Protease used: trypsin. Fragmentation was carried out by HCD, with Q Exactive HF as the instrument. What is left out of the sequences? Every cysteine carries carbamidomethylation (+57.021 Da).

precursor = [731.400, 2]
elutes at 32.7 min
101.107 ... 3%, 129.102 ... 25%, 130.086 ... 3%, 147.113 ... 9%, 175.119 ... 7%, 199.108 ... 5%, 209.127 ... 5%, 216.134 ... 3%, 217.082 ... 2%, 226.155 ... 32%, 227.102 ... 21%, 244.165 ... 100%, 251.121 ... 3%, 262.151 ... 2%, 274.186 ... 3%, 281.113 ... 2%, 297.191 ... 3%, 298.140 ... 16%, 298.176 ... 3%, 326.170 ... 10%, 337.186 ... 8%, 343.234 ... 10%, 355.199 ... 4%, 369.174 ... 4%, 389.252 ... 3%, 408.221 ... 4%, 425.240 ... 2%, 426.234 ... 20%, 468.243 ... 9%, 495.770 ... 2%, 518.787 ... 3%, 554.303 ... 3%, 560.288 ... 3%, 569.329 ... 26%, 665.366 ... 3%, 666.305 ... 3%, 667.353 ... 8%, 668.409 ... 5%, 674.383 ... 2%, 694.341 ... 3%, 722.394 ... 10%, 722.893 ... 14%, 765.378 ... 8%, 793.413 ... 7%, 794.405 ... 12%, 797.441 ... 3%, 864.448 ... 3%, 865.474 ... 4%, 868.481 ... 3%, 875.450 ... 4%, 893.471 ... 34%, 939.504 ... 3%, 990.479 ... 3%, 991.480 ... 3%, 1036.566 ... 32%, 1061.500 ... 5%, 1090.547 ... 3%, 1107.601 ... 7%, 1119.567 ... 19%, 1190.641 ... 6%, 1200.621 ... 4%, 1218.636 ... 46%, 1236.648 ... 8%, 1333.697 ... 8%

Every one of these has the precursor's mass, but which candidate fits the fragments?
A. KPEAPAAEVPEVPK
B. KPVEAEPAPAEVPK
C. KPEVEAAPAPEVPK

Option A: KPEAPAAEVPEVPK. Tally of matched b and y ions: 23 for A, 11 for B and 16 for C.

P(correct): 0.99
Fragment matches: 244.165 is y_2, 1218.636 is b_12, 893.471 is b_9, 1036.566 is y_10, 226.155 is b_2, 569.329 is y_5, 129.102 is y_1-H2O, 227.102 is internal-PE, 426.234 is b_4, 1119.567 is b_11, 298.140 is internal-PEA, 722.893 is parent-NH3^2, 794.405 is b_8, 326.170 is internal-EVP, 722.394 is parent-H2O^2, 343.234 is y_3, 147.113 is y_1, 468.243 is internal-PAAEV, 1236.648 is y_12, 667.353 is y_13^2, 1333.697 is y_13, 337.186 is b_3-H2O, 1107.601 is y_11, 1190.641 is a_12, 199.108 is internal-PE-CO, 209.127 is b_2-NH3, 355.199 is b_3, 1200.621 is b_12-H2O, 369.174 is internal-EAPA, 865.474 is a_9, 408.221 is b_4-H2O, 665.366 is b_7, 868.481 is y_8, 101.107 is a_1, 560.288 is b_11^2, 797.441 is y_7, 518.787 is y_10^2, 554.303 is y_11^2, 130.086 is y_1-NH3, 495.770 is b_10^2, 425.240 is internal-VPEV